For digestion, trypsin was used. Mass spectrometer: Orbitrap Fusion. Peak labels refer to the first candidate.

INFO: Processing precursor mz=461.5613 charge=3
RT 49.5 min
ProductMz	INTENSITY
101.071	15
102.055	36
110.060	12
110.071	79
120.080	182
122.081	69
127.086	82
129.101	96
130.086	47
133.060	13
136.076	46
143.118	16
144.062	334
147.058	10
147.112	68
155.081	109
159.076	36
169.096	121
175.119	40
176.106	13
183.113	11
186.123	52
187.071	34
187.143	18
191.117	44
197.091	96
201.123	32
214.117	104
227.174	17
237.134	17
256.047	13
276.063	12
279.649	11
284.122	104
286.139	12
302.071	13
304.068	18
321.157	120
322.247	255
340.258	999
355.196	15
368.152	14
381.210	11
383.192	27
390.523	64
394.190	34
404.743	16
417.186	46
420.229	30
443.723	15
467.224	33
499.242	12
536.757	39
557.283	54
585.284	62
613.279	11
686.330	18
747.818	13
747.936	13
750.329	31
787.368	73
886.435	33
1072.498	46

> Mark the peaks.
y1 +K	147.112
y2 +C(+71.04)	321.157
y3 +V	420.229
y4 +H	557.283
y5 +E	686.330
y6 +T	787.368
y6^2+	394.190
y7 +V	886.435
y7^2+	443.723
y9 +GE	1072.498
y9^2+	536.757
y10^2+ +P	585.284
y10^3+	390.523
b2 +VN	214.117
y1-H2O	129.101
y1-NH3	130.086
y8-H2O^2+	499.242
b2-NH3	197.091
a2	186.123
PGE internal	284.122
GEV internal	286.139
TEH internal	368.152
PGEV internal	383.192
VTEH internal	467.224
PGEVTE internal	613.279
immonium E	102.055
immonium H	110.071

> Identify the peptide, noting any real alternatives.
VNPGEVTEHVC(+71.04)K [0.90]